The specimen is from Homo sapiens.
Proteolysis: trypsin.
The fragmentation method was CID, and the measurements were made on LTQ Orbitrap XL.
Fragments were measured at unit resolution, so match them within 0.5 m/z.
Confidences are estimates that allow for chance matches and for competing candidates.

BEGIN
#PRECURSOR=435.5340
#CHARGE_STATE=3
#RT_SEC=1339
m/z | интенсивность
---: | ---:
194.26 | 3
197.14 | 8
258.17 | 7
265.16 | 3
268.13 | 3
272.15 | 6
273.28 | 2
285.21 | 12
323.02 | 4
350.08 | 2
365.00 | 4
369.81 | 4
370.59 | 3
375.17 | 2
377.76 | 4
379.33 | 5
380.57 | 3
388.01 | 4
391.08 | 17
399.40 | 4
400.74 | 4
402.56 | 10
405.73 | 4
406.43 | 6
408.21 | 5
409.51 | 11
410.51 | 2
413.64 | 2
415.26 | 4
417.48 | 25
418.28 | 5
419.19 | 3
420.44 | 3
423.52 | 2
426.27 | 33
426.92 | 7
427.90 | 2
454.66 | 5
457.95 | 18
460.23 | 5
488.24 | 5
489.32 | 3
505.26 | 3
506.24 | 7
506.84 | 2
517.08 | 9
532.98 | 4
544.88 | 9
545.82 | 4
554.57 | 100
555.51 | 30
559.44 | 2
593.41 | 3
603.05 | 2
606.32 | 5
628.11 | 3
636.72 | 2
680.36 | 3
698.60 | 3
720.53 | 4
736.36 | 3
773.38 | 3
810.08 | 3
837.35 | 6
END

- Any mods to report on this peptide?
  Yes. To report: trioxidation on C7 and carbamidomethylation on C8.

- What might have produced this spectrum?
  VPPPPPC(triox)C(cam)HPR (probable)

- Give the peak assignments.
  272.15 y2 +PR; 285.21 y4++ +C(cam)H; 409.51 y6++ +PC(triox); 457.95 y7++ +P; 506.24 y8++ +P; 554.57 y9++ +P; 402.56 y10+++ +P; 197.14 b2 +VP; 488.24 b5 +PPP; 736.36 b7 +PC(triox); 517.08 b9++ +C(cam)H; 391.08 b4 or y3-H2O

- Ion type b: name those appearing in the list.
  b2, b5, b7 and b9.

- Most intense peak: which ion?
  The annotation at m/z 554.57 is y9++, which stands for the last 9 residues (PPPPCCHPR), charge 2+.

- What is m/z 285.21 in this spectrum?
  The peak at m/z 285.21 belongs to y4++, i.e. the last 4 residues (CHPR), charge 2+.